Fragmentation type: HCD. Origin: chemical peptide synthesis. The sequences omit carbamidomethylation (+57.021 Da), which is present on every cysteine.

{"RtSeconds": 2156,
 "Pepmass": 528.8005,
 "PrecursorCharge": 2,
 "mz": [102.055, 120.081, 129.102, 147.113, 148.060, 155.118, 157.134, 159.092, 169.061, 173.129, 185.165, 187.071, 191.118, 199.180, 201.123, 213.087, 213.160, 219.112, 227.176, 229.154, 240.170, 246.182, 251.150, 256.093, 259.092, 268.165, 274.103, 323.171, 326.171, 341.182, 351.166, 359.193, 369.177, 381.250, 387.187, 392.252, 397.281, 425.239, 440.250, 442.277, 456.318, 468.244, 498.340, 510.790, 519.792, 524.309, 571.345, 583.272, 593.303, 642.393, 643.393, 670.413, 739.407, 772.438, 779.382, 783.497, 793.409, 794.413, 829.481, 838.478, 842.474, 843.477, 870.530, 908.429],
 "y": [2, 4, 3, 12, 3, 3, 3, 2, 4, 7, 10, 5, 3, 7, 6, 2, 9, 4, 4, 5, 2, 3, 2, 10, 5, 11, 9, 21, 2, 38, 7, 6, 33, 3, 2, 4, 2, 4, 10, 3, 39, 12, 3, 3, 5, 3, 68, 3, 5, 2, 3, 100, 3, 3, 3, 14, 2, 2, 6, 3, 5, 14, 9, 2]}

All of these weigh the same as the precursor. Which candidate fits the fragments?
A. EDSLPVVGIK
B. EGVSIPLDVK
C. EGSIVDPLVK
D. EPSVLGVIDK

EGSIVDPLVK, labeled C. Count of matched b and y ions: 1 for A, 5 for B, 11 for C and 1 for D.

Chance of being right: 0.99
Peak assignments: y1 147.113; y2 246.182; y4 456.318; y5 571.345; y6 670.413; y7 783.497; y7^2 392.252; y8 870.530; b2 187.071; b3 274.103; b4 387.187; y1-18 129.102; y2-17 229.154; b2-18 169.061; b3-18 256.093; b4-18 369.177; b5-18 468.244; b6-18 583.272; b8-18 793.409; a1 102.055; a4 359.193; p-18^2 519.792; SI-28 internal 173.129; IV-28 internal 185.165; SI internal 201.123; DP internal 213.087; IV internal 213.160; DPL internal 326.171; IVDP internal 425.239